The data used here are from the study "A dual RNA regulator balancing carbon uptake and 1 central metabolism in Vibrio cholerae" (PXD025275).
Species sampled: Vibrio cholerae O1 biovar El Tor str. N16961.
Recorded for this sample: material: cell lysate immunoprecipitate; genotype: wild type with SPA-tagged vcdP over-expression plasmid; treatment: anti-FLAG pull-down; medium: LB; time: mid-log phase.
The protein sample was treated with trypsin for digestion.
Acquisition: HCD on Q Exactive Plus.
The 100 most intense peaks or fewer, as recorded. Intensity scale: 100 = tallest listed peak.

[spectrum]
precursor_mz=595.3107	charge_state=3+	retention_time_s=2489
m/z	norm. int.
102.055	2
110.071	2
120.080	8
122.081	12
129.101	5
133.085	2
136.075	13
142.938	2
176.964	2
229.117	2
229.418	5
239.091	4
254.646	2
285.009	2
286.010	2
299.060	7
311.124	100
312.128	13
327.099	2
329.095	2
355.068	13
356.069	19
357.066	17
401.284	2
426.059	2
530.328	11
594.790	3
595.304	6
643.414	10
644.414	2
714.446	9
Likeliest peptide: FTTEAEIDYAIELIR
Est. probability: 0.90
Modified residues: none; Elemental formula: C81H126N18O27; Precursor mass error: +3.5 ppm; Share of listed intensity explained: 20%; Bond coverage: 4 of 14; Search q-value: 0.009; From protein: Cysteine desulfurase IscS (iscS, Q9KTY2); Taxon: Vibrio cholerae; Neutral mass: 1782.910 Da; Stretches of unproven order: F1-Y9, L13-R15
Peak assignments:
- 401.28: y3
- 530.33: y4
- 643.41: y5
- 714.45: y6
- 102.06: imm E
- 120.08: imm F
- 136.08: imm Y
- 644.41: y5 13C